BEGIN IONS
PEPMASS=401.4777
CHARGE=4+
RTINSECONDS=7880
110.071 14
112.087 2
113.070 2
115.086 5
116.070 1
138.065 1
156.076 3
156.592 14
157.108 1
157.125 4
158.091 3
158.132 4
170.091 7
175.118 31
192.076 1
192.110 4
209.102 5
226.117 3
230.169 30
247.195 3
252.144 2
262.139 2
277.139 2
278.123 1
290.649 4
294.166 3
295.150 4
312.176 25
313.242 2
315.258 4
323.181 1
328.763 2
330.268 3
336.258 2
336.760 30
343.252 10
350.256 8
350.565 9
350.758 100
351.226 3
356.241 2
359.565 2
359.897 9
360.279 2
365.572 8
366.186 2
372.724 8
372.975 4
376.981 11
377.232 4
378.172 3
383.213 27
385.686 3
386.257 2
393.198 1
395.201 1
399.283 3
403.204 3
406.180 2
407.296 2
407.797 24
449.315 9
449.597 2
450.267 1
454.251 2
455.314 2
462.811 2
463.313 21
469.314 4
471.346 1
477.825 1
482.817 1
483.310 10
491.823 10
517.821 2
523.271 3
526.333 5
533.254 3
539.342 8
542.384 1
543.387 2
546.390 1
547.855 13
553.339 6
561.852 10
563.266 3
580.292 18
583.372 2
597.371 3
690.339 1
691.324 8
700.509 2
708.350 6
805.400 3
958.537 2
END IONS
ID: [+229.1629]-LK[+229.1629]PQGS[+79.9663]AAHR - 99%
PTMs: a TMT 6/10/11-plex tag on the N-terminus, a TMT 6/10/11-plex tag on K2 and phosphorylation on S6; Calculated monoisotopic mass: 1601.8809 Da; Error: +0.5 ppm; Neutral mass: 1601.882 Da; Residues whose order the peaks leave open: none
Fragment assignments: 175.12 [y1] | 312.18 [y2] | 156.59 [y2++] | 383.21 [y3] | 192.11 [y3++] | 454.25 [y4] | 343.25 [b1] | 700.51 [b2] | 350.76 [b2++] | 399.28 [b3++] | 463.31 [b4++] | 491.82 [b5++] | 157.11 [y1-H2O] | 158.09 [y1-NH3] | 294.17 [y2-H2O] | 295.15 [y2-NH3] | 366.19 [y3-NH3] | 523.27 [y5-H3PO4] | 262.14 [y5-H3PO4++] | 580.29 [y6-H3PO4] | 290.65 [y6-H3PO4++] | 708.35 [y7-H3PO4] | 805.40 [y8-H3PO4] | 403.20 [y8-H3PO4++] | 482.82 [b5-H2O++] | 483.31 [b5-NH3++] | 526.33 [b6-H3PO4++] | 561.85 [b7-H3PO4++] | 597.37 [b8-H3PO4++] | 315.26 [a1] | 376.98 [precursor-H3PO4++++] | 209.10 [int(AH)] | 226.12 [int(PQ)] | 455.31 [int(K[+229.1629]P)] | 583.37 [int(K[+229.1629]PQ)] | 110.07 [immonium H] | 112.09 [immonium R-NH3] | 230.17 [tag ion] | 377.23 [precursor-H3PO4++++ isotope]

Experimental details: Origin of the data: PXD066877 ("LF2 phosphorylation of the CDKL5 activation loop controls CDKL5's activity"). Sample organism: Chlamydomonas reinhardtii. The study asks how the kinase CDKL5 (LF5) is activated by LF2 and how its loss changes cilia in Chlamydomonas. Purified flagella from wild type and lf5 mutant cells, along with CDKL5 mutant and rescued strains, were compared by TMT-labelled proteomics and phosphoproteomics. Each run holds a TMT mix of several strains. Conditions of this sample: method: TMT 6-plex, Q Exactive Plus. Peptides were generated by digestion with trypsin. MS/MS fragmentation: HCD.